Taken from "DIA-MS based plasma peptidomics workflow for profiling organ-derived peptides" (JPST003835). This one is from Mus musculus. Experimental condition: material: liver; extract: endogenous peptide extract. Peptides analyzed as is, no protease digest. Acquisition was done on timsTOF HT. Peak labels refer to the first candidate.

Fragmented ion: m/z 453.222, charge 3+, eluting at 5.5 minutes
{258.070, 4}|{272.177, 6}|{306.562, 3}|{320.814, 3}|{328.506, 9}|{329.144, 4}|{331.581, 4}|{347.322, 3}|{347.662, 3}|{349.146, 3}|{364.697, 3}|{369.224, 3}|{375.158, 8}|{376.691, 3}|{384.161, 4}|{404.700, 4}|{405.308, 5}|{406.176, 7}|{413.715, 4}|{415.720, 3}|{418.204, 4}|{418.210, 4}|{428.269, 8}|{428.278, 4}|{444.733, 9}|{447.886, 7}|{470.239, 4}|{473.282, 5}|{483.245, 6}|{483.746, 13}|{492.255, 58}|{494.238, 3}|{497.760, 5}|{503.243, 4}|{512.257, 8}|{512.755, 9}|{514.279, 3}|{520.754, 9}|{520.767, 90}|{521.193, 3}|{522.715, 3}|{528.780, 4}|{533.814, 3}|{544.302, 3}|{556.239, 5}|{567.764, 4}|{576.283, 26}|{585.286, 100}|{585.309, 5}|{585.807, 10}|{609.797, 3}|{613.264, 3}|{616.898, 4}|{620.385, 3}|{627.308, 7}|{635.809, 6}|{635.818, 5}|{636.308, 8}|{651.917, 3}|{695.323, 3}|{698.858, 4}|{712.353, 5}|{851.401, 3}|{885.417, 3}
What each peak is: y6++ = 364.70 | b4+ = 375.16 | y3+ = 428.27 | y9-H2O++ = 483.25 | y9-NH3++ = 483.75 | y9++ = 492.26 | y10-NH3++ = 512.26 | y10-NH3++ 13C = 512.76 | y10++ = 520.77 | int(PGTGQD) = 556.24 | y11-H2O++ = 576.28 | y11++ = 585.29 | y12-NH3++ = 627.31 | y12++ = 635.81 | y12++ 13C = 636.31
Peptide candidates: {"STEGPGTGQDRPR": "almost certain, 99%"}
Modified residues: none
Calculated monoisotopic mass: 1356.6382 Da
Share of listed intensity explained: 62%
Bond coverage: 6 of 12
Source protein: Sterol 26-hydroxylase, mitochondrial (Cyp27a1, Q9DBG1)